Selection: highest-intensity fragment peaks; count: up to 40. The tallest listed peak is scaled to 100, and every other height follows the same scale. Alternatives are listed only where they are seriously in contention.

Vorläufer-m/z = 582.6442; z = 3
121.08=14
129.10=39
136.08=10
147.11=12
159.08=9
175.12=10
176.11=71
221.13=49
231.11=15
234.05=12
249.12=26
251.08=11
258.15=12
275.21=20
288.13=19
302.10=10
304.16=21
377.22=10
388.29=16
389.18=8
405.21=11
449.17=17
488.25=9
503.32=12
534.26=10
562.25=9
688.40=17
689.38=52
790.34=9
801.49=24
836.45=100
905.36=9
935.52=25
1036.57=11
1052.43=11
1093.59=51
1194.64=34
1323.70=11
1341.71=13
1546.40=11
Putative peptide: FTGVFTGTVFGEDIKK, near certain
PTMs: none
Bonds covered: 12 of 15
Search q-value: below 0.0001
Observed mass: 1744.911 Da
Annotated peaks: y1 (147.11), y2 (275.21), y3 (388.29), y4 (503.32), y6 (689.38), y7 (836.45), y8 (935.52), y9 (1036.57), y10 (1093.59), y11 (1194.64), y12 (1341.71), b2 (249.12), b4 (405.21), y1-H2O (129.10), y12-H2O (1323.70), b2-H2O (231.11), b3-H2O (288.13), a2 (221.13), a4 (377.22), int TG (159.08), int TGV (258.15), int GED (302.10), int FGED (449.17)

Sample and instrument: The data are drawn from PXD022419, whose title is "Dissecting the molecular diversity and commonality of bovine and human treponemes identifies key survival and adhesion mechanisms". Recorded for this sample: organism: Treponema phagedenis; material: cell pellet. The protease used was trypsin. Tandem mass spectra were obtained on Q Exactive.